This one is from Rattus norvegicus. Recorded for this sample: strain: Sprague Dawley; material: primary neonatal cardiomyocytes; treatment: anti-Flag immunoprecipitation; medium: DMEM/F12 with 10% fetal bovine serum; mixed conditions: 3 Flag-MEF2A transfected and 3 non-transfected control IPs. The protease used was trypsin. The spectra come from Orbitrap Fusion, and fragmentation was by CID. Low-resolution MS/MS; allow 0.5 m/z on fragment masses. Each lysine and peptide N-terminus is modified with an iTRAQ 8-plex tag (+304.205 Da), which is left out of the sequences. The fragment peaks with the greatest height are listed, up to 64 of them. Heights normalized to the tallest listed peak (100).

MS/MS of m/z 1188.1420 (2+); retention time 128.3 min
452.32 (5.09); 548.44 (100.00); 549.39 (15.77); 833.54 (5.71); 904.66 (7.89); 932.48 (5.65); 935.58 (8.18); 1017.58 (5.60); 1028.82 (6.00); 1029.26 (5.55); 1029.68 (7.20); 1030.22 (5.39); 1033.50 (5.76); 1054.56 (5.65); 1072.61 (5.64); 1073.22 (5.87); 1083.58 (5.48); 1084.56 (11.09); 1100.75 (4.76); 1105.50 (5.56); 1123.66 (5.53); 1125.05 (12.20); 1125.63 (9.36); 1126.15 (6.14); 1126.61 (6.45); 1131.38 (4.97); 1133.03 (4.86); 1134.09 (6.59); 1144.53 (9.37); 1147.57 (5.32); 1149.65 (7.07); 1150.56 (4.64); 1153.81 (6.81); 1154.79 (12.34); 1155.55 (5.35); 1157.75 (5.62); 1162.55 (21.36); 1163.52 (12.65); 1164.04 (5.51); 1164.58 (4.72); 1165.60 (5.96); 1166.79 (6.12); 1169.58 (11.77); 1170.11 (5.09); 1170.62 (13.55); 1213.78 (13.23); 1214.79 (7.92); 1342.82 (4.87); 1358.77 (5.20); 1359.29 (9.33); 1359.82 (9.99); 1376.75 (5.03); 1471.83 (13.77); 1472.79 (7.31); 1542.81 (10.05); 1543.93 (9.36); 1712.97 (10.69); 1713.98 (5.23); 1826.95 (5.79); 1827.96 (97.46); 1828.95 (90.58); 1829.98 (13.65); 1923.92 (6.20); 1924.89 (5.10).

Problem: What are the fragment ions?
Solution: 548.44 (y2 +PK), 833.54 (y5 +GLD), 904.66 (y6 +A), 1017.58 (y7 +I), 1213.78 (y9 +PV), 1342.82 (y10 +E), 452.32 (b1 +F), 932.48 (b5), 1033.50 (b6 +T), 1162.55 (b7 +E), 1358.77 (b9 +PV), 1471.83 (b10 +I), 1542.81 (b11 +A), 1712.97 (b13 +GL), 1827.96 (b14 +D), 1144.53 (b7-H2O), 549.39 (y2 isotope), 1163.52 (b7 isotope), 1214.79 (y9 isotope), 1472.79 (b10 isotope), 1543.93 (b11 isotope), 1713.98 (b13 isotope), 1828.95 (b14 isotope)

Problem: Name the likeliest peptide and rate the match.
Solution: FGPYYTEPVIAGLDPK - 0.99

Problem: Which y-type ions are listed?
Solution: y2, y5, y6, y7, y9 and y10.

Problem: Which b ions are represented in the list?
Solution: b1, b5, b6, b7, b9, b10, b11, b13 and b14.